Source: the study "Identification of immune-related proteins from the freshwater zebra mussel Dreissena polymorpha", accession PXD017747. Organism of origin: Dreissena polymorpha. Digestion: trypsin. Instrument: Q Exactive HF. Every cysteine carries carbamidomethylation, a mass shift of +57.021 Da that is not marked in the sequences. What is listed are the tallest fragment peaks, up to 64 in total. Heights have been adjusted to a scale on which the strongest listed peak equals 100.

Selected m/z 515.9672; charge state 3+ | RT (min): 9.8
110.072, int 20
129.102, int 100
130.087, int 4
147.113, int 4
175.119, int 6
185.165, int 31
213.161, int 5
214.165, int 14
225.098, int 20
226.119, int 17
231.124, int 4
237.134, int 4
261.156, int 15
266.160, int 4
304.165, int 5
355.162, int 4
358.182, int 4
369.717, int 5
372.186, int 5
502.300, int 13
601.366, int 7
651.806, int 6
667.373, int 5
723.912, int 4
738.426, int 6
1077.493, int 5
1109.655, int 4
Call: VLSHKDKHVLQNK 99%
Mods: none; Intensity explained: 71%; Bond coverage: 8 of 12; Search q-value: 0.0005; Protein's organism: Dreissena polymorpha; Observed mass: 1544.880 Da; Residues the ladder does not order: S3-H4, K5-K7, L10-Q11
Fragment assignments: y1+ = 147.113; y2+ = 261.156; y4+ = 502.300; y5+ = 601.366; y6+ = 738.426; y6++ = 369.717; y9+ = 1109.655; y11++ = 667.373; y12++ = 723.912; b2+ = 213.161; y1-H2O+ = 129.102; y1-NH3+ = 130.087; y3-NH3+ = 372.186; a2+ = 185.165; Imm-H = 110.072